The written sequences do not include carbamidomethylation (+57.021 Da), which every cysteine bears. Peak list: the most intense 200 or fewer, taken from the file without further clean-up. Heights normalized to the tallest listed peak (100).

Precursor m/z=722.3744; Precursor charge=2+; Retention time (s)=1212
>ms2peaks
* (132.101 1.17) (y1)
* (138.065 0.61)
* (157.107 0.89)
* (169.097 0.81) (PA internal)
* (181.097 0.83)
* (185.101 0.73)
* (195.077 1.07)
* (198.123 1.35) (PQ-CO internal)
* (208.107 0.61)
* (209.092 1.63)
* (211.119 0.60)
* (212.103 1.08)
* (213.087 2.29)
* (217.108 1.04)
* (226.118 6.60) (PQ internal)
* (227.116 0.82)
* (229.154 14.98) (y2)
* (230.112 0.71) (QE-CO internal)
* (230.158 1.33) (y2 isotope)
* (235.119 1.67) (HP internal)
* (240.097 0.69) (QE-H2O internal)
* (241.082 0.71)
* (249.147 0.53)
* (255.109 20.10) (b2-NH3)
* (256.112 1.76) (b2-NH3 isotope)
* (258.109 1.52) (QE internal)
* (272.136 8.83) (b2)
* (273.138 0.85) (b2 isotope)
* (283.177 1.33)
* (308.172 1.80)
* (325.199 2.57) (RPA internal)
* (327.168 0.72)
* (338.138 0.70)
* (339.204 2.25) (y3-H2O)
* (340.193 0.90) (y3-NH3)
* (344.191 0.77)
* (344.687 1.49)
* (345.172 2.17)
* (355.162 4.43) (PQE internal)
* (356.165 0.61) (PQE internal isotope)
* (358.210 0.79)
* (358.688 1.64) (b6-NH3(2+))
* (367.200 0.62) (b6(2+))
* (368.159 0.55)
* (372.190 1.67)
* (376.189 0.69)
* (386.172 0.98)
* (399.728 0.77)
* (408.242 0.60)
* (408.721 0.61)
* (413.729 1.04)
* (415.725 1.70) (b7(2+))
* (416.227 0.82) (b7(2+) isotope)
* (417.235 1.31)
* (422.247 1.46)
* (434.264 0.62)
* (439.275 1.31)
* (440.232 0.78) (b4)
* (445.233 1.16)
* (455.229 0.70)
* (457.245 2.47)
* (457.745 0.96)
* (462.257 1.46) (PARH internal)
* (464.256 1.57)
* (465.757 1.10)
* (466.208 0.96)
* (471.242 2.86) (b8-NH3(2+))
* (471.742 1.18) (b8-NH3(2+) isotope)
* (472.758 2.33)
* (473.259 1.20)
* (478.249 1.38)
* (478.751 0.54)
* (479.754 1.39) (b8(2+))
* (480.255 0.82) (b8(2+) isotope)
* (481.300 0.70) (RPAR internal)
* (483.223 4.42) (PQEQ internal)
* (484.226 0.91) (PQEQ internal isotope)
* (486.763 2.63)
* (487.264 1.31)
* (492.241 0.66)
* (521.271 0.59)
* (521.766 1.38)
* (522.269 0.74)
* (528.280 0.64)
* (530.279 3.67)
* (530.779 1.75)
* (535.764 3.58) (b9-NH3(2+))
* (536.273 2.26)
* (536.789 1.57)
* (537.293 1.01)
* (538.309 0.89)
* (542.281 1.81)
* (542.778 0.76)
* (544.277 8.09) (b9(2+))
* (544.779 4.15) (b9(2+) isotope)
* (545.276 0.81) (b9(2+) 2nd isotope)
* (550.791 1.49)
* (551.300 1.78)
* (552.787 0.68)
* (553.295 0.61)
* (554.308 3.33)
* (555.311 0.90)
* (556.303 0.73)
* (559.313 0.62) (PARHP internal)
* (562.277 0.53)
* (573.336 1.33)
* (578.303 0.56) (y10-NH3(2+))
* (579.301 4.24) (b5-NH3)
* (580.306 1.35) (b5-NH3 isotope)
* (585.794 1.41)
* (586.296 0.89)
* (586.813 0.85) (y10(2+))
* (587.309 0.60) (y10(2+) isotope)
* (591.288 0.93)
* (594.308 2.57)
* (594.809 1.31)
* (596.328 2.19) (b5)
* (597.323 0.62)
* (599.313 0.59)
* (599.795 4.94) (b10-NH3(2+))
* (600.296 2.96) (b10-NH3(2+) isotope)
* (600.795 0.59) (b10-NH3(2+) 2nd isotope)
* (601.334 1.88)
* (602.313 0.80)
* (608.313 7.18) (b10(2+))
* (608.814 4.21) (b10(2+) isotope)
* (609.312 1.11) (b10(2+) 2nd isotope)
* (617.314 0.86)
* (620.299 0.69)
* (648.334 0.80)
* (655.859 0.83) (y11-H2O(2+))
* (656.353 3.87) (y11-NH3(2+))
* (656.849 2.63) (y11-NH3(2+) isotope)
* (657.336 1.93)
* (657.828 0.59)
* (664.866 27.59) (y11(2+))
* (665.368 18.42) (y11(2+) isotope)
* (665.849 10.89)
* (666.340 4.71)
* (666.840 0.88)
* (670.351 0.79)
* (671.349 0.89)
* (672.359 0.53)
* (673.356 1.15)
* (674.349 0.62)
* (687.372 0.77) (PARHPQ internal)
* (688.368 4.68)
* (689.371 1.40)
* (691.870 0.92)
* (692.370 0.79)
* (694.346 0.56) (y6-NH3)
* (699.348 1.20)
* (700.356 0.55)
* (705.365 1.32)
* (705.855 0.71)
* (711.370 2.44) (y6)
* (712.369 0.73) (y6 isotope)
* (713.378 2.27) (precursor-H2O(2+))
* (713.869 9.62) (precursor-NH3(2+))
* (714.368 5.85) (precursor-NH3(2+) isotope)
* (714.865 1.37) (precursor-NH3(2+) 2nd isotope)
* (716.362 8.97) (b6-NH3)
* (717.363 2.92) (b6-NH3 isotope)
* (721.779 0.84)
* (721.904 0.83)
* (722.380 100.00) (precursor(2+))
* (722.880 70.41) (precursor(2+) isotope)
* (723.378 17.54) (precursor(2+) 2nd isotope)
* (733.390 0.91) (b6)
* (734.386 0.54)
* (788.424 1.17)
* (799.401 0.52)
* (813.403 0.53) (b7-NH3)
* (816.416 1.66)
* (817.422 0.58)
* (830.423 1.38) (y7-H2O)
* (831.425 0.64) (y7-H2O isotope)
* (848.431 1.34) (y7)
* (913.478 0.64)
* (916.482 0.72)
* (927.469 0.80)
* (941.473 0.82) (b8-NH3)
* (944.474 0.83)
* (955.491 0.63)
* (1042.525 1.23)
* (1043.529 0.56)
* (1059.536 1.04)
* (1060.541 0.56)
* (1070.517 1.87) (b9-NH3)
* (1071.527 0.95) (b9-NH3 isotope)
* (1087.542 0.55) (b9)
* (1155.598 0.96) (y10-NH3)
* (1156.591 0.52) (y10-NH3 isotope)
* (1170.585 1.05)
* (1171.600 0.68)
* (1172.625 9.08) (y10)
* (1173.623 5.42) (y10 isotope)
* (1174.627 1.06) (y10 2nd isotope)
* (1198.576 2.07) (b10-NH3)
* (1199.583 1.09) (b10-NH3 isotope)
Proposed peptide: DRPARHPQEQPL, probability 99%
PTMs: none
Calculated mass: 1442.7379 Da
Mass error: -2.5 ppm
Explained intensity: 75%
Bonds covered: 10 of 11
Source protein: Proline-rich protein 4 (PRR4, Q16378)
Protein positions: 122-133
Organism: Homo sapiens
Precursor neutral mass: 1442.734 Da

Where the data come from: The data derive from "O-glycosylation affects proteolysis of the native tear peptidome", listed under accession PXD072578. The sample derives from Homo sapiens. Sample conditions: material: tear fluid; extract: endogenous peptides (10 kDa filtrate). No protease digestion was performed before the peptides were measured. Spectra from Orbitrap Eclipse, fragmentation method HCD.